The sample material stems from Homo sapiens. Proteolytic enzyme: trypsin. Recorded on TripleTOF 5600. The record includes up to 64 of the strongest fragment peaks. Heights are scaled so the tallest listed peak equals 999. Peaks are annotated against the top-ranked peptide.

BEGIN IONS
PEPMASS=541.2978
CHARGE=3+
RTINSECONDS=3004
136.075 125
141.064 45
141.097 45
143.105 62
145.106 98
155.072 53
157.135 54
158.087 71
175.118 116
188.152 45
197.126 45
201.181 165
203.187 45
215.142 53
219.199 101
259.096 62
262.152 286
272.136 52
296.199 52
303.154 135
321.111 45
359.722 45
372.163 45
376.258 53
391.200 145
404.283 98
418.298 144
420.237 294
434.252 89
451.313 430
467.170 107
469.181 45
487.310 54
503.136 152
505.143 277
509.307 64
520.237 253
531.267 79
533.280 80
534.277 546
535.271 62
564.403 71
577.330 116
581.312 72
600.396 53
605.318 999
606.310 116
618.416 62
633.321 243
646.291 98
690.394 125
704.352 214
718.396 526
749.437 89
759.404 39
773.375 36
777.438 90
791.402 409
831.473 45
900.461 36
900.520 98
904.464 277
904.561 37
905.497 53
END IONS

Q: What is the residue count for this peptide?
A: Peptide length = 12 residues.

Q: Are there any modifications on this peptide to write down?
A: Yes: an iTRAQ 8-plex tag on the N-terminus.

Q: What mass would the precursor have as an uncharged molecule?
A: That works out to 1620.872 Da: (m/z − 1.00728) × 3.

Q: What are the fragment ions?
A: y1+ (175.118); y2+ (262.152); y3+ (391.200); b1+ (420.237); y4+ (520.237); b2+ (534.277); a3+ (577.330); b3+ (605.318); y5+ (633.321); y6+ (704.352); b4+ (718.396); y7-H2O+ (773.375); y7+ (791.402); b5+ (831.473); b6-H2O+ (900.520); y8+ (904.464)

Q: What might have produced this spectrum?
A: (+304.21)-DNALLSAIEESR
Estimated probability: 99%